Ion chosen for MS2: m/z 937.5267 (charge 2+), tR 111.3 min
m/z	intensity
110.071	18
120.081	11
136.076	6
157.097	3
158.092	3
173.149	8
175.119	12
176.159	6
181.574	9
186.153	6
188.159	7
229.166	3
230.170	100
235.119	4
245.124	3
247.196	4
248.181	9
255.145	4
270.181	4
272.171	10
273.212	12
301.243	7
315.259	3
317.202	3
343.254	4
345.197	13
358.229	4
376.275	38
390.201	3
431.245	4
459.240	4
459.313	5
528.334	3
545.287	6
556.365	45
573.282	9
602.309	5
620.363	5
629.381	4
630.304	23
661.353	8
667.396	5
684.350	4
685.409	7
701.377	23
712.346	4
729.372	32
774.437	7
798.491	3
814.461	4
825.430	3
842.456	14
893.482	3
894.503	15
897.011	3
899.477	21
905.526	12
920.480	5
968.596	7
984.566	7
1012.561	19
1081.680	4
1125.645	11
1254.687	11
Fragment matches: 376.28 = y1 | 620.36 = y3 | 345.20 = b1 | 459.24 = b2 | 573.28 = b3 | 630.30 = b4 | 729.37 = b5 | 842.46 = b6 | 899.48 = b7 | 1012.56 = b8 | 1125.65 = b9 | 1254.69 = b10 | 459.31 = y2-CH4SO | 556.37 = y3-CH4SO | 685.41 = y4-CH4SO | 798.49 = y5-CH4SO | 968.60 = y7-CH4SO | 1081.68 = y8-CH4SO | 712.35 = b5-NH3 | 825.43 = b6-NH3 | 317.20 = a1 | 431.25 = a2 | 545.29 = a3 | 602.31 = a4 | 701.38 = a5 | 814.46 = a6 | 984.57 = a8 | 905.53 = precursor-CH4SO++ | 270.18 = internal GVI | 230.17 = cleaved tag
Hits:
1. [+229.1629]-DNNGVIGLLEPM[+15.9949]K[+229.1629]	0.99
Chemical formula: C76[13C]8H142N18[15N]2O25S; Calculated monoisotopic mass: 1873.0385 Da; Backbone bonds with an ion: 11 of 12; Observed mass: 1873.039 Da; Stretches of unproven order: P11-M12

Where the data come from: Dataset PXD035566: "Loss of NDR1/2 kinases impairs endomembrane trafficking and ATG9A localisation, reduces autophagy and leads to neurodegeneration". The sample under study is from Mus musculus. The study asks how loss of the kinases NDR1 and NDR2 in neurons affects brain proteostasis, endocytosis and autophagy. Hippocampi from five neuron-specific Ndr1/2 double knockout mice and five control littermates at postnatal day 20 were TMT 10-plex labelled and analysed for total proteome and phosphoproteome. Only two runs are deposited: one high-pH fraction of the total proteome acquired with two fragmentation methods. Conditions of this sample: strain: C57BL/6J background; material: hippocampus; time: postnatal day 20; extract: total proteome (phospho-enrichment flow-through), high-pH reversed-phase fraction; tmt mix: 5 control and 5 Ndr1/2 double knockout hippocampi; fraction: high-pH fraction 4. The peptides come from proteins digested with trypsin. Which instrument and fragmentation? Orbitrap Eclipse and HCD.